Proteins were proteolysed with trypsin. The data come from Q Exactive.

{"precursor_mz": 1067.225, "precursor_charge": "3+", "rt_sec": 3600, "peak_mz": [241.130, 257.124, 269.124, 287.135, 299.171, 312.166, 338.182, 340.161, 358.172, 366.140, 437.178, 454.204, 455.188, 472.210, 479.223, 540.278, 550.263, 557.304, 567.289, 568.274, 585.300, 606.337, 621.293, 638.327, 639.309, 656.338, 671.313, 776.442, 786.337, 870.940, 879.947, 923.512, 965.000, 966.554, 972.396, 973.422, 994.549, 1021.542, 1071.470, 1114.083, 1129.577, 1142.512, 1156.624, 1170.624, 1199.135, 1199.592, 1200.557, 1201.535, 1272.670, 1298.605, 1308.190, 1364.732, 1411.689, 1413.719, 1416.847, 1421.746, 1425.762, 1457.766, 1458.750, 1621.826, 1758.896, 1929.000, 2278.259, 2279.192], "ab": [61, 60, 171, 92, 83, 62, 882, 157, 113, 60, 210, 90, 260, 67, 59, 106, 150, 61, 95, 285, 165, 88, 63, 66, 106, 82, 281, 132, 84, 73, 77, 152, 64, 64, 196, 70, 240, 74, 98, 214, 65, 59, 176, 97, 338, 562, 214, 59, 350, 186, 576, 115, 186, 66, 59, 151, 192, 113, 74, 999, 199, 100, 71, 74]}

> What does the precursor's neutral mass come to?
Neutral mass: 3198.653 Da; formula: (m/z − 1.00728) × 3.

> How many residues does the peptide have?
Its length is 32 residues.

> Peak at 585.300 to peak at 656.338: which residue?
The separation is 71.038, consistent with alanine (A) at residue mass 71.037.

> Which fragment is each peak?
ion	m/z
y2 +YR	338.182
y5 +FAD	671.313
y6 +D	786.337
y9 +VGE	1071.470
y10 +A	1142.512
y12 +VG	1298.605
y13 +L	1411.689
y15 +PI	1621.826
y16 +H	1758.896
y16²⁺	879.947
y18 +GL	1929.000
y18²⁺	965.000
y19²⁺ +L	1021.542
y21²⁺ +GQ	1114.083
y22²⁺ +L	1170.624
y23²⁺ +G	1199.135
y24²⁺ +F	1272.670
y25²⁺ +A	1308.190
y26²⁺ +I	1364.732
y27²⁺ +N	1421.746
b4	287.135
b5 +A	358.172
b7 +NI	585.300
b8 +A	656.338
y16-H2O²⁺	870.940
b4-H2O	269.124
b5-H2O	340.161
b6-H2O	454.204
b6-NH3	455.188
b7-H2O	567.289
b7-NH3	568.274
b8-H2O	638.327
b8-NH3	639.309
a7	557.304
internal AAN	257.124
internal ANI	299.171

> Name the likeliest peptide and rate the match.
GGTAANIAFGLGQLGLHPILVGAVGEDFADYR (0.99)